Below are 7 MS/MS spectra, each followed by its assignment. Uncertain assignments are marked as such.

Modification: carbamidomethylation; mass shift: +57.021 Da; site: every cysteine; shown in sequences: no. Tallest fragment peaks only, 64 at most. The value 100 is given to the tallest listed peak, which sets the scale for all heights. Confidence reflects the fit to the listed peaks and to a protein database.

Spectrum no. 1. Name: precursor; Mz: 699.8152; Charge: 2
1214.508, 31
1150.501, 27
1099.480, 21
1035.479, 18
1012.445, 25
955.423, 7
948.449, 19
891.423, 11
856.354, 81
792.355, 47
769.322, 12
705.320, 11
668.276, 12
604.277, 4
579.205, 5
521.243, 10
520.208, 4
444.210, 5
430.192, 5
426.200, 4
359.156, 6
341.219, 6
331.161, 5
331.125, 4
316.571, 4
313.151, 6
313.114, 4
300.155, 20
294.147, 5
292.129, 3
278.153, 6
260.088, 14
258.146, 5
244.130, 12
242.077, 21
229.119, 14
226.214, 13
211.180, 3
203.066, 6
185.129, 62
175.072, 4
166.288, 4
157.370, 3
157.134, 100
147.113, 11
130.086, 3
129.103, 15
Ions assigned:
- 129.103: y1-H2O
- 130.086: y1-NH3
- 147.113: y1
- 157.134: a2
- 175.072: DS-CO internal
- 185.129: b2
- 203.066: DS internal
- 229.119: LD internal
- 242.077: DSG-H2O internal
- 244.130: SGV internal
- 260.088: DSG internal
- 278.153: y2
- 300.155: b3
- 331.161: SGVS internal
- 359.156: DSGV internal
- 426.200: b5-H2O
- 444.210: b5
- 521.243: y4
- 604.277: y5-CH4SO
- 668.276: y5
- 705.320: y6-CH4SO
- 769.322: y6
- 792.355: y7-CH4SO
- 856.354: y7
- 891.423: y8-CH4SO
- 948.449: y9-CH4SO
- 955.423: y8
- 1012.445: y9
- 1035.479: y10-CH4SO
- 1099.480: y10
- 1150.501: y11-CH4SO
- 1214.508: y11
First choice: ALDSGVSTM(ox)NEMK (likely, 70%) or ALDSGVSTMNEM(ox)K (unlikely, 25%)

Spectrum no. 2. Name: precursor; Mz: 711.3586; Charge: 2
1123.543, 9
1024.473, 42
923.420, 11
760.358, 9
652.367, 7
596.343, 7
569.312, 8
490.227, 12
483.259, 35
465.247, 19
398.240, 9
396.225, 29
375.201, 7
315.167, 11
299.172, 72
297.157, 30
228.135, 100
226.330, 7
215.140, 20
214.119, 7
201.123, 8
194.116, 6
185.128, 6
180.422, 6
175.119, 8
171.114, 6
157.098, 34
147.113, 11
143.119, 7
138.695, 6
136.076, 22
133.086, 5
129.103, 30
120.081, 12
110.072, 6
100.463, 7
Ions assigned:
- 129.103: a1
- 136.076: Y immonium
- 143.119: AV-CO internal
- 147.113: y1
- 157.098: b1
- 171.114: AV internal
- 201.123: VT internal
- 228.135: b2
- 299.172: b3
- 375.201: y3
- 398.240: b4
- 490.227: y4
- 760.358: y7
- 923.420: y8
- 1024.473: y9
- 1123.543: y10
First choice: (carb)-LAAVTYNGVDNNK (probable, 90%)
PTMs: carbamylation on the N-terminus; Formula: C60H96N18O22; Mass error: +5.6 ppm

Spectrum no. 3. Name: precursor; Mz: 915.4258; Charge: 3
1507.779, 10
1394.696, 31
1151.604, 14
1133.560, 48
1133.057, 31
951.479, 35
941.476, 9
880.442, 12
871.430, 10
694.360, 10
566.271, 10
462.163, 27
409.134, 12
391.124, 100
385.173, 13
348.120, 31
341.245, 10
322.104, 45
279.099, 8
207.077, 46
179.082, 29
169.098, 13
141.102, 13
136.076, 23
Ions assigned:
- 136.076: Y immonium
- 141.102: AP-CO internal
- 169.098: AP internal
- 179.082: a1
- 207.077: b1
- 322.104: b2
- 385.173: PATD internal
- 391.124: b3-H2O
- 409.134: b3
- 462.163: b4-H2O
- 566.271: y4
- 694.360: y5
- 880.442: y6
- 951.479: y7
- 1133.057: y21++
- 1133.560: y21++ M+1
- 1151.604: y9
- 1394.696: y11
- 1507.779: y12
First choice: (carb)-YDSAPATDGSGTALGWTVAWKNNYR (possible, 40%) or anything else (possible, 60%)

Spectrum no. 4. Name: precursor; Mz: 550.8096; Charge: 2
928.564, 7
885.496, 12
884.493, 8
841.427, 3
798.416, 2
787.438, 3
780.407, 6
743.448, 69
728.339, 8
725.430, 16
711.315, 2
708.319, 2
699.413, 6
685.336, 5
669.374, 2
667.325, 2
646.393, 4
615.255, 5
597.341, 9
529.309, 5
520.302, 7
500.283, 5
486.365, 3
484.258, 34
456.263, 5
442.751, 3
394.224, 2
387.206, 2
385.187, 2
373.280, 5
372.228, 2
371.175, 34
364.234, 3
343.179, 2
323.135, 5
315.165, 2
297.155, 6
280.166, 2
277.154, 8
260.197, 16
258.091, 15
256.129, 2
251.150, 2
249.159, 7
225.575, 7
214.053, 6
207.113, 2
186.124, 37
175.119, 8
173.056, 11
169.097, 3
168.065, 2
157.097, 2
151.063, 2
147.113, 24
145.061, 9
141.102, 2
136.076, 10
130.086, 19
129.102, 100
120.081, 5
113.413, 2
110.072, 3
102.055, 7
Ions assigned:
- 102.055: E immonium
- 129.102: y1-H2O
- 130.086: y1-NH3
- 145.061: a1
- 147.113: y1
- 173.056: b1
- 260.197: y2
- 371.175: PCI internal
- 372.228: y6++
- 373.280: y3
- 387.206: CII internal
- 484.258: PCII internal
- 486.365: y4
- 597.341: PCIII internal
- 615.255: b5
- 646.393: y5
- 711.315: b6-NH3
- 728.339: b6
- 743.448: y6
- 841.427: b7
- 928.564: y8
First choice: (carb)-EGKPCIIIK (probable, 90%)
PTMs: carbamylation on the N-terminus; Formula: C48H85N13O14S; Mass error: -1.2 ppm

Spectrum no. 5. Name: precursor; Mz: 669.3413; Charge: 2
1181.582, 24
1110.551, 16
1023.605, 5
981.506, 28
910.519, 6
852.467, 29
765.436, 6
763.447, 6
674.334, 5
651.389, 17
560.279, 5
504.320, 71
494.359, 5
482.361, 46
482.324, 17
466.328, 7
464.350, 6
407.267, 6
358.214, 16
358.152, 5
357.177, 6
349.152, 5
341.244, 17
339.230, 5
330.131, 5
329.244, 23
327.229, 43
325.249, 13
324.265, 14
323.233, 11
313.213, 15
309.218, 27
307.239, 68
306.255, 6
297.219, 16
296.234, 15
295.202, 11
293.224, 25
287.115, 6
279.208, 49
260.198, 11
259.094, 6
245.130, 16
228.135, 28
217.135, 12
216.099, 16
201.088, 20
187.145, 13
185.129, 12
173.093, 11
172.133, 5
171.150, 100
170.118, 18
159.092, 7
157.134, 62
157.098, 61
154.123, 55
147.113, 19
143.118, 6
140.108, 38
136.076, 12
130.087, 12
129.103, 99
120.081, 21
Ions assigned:
- 120.081: F immonium
- 129.103: a1
- 130.087: y1-NH3
- 147.113: y1
- 157.098: b1
- 228.135: b2
- 260.198: y2
- 330.131: AEE internal
- 349.152: SNF internal
- 357.177: b3
- 358.214: PFI internal
- 407.267: y3
- 504.320: y4
- 651.389: y5
- 765.436: y6
- 852.467: y7
- 981.506: y8
- 1110.551: y9
- 1181.582: y10
First choice: (carb)-IAEESNFPFIK (probable, 90%)
PTMs: carbamylation on the N-terminus; Formula: C62H92N14O19; Mass error: +1.3 ppm

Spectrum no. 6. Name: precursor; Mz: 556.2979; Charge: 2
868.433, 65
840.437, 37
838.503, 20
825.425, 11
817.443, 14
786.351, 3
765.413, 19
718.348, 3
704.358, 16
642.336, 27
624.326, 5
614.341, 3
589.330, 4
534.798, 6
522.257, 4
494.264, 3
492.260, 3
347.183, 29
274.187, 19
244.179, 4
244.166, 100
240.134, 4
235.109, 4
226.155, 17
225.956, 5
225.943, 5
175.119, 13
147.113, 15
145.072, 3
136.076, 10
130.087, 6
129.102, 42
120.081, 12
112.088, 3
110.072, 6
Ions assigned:
- 112.088: R-NH3 immonium
- 120.081: F immonium
- 129.102: y1-H2O
- 130.087: y1-NH3
- 147.113: y1
- 226.155: y2-H2O
- 244.166: y2
- 347.183: b2
- 522.257: PPTPE internal
- 614.341: a5
- 624.326: b5-H2O
- 642.336: b5
- 765.413: y7
- 840.437: a7
- 868.433: b7
First choice: (carb)-FRPPTPEPK (likely, 80%) or anything else (unlikely, 20%)

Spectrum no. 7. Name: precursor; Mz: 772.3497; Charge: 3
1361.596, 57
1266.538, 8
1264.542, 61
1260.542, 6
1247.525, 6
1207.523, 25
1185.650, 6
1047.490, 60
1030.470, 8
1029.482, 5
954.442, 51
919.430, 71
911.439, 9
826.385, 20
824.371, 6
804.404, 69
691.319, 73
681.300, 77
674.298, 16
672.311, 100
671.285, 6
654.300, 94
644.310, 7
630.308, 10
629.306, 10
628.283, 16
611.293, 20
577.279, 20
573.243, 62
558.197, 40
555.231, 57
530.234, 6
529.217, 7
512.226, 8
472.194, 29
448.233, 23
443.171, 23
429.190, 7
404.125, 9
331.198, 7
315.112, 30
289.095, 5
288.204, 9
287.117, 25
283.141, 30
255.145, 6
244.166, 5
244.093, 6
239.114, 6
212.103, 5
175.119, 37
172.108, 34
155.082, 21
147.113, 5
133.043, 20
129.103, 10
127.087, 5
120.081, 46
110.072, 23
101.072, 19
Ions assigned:
- 101.072: Q immonium
- 110.072: H immonium
- 120.081: F immonium
- 127.087: PG-CO internal
- 133.043: C(cam) immonium
- 155.082: PG internal
- 175.119: y1
- 239.114: HT internal
- 244.093: QD internal
- 283.141: PGQ internal
- 288.204: y2
- 289.095: CQ internal
- 315.112: PGC internal
- 404.125: CQD internal
- 443.171: QPGC internal
- 448.233: y3
- 472.194: b4
- 555.231: b5-H2O
- 558.197: PGCQD internal
- 573.243: b5
- 577.279: y4
- 654.300: b6-H2O
- 671.285: PGCQDI internal
- 672.311: b6
- 674.298: y5-NH3
- 681.300: y11++
- 691.319: y5
- 804.404: y6
- 826.385: b8
- 919.430: y7
- 954.442: b9
- 1029.482: y8-H2O
- 1030.470: y8-NH3
- 1047.490: y8
- 1207.523: y9
- 1247.525: y10-NH3
- 1264.542: y10
- 1361.596: y11
First choice: (carb)-SGFHTVPGQPGCQDINECLR (probable, 85%) or anything else (unlikely, 15%)
PTMs: carbamylation on the N-terminus; Formula: C95H147N31O33S2; Mass error: +2.3 ppm

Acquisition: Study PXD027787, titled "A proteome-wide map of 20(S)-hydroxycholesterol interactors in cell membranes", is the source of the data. This sample is of Mus musculus origin. The sample: strain: NIH3T3; material: cell lysate; extract: biotinylated 20(S)-hydroxycholesterol probe pulldown. The enzyme used for digestion was trypsin. Precursors were fragmented using HCD.